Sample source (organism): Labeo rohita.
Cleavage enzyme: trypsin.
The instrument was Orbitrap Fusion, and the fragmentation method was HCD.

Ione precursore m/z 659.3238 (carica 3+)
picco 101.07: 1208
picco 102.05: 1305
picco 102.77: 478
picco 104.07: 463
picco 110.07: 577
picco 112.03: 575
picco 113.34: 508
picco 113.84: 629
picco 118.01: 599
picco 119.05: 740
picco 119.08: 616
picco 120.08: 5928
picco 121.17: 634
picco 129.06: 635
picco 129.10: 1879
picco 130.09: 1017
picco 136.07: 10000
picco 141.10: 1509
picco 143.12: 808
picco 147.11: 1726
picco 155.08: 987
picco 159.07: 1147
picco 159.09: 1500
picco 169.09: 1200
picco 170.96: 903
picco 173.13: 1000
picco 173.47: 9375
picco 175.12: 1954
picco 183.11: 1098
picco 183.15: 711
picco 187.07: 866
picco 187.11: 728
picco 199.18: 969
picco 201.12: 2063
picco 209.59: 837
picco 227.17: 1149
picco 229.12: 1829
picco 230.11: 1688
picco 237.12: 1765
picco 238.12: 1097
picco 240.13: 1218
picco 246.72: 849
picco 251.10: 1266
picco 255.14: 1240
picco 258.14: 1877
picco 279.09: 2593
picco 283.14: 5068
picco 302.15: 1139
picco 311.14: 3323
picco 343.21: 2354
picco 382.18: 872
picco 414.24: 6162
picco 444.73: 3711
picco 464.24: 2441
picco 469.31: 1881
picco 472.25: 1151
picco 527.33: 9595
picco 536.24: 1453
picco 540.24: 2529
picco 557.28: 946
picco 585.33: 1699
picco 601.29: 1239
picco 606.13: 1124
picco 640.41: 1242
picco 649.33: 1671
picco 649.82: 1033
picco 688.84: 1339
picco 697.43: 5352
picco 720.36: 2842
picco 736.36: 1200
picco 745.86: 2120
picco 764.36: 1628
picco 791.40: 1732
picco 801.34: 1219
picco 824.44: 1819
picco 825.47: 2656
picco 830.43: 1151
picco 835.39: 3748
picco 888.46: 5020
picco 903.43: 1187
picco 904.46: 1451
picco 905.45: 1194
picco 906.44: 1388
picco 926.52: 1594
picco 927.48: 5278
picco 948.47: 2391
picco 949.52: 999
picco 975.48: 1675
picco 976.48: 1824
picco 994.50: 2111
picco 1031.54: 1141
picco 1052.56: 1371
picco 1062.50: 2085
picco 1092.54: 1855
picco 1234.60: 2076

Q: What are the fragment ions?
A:
mz,ion
120.08,F immonium
129.10,y1-H2O
130.09,y1-NH3
136.07,Y immonium
147.11,y1
201.12,y2-NH3
240.13,PAA internal
283.14,a2
311.14,b2
382.18,b3
444.73,y9^2
472.25,y5-CH4SO
536.24,y5
585.33,y6-CH4SO
649.33,y6
720.36,y7
791.40,y8
801.34,b7
888.46,y9
975.48,y10
976.48,y10 13C
1062.50,y11

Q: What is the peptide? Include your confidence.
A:
* YFATFGNLSSPAAIM[+15.9949]GNAK	0.99

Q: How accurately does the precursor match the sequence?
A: The computed m/z is 659.3243; the error is therefore -0.7 ppm.

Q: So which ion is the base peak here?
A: m/z 136.07 is identified as Y immonium, representing the immonium ion of tyrosine.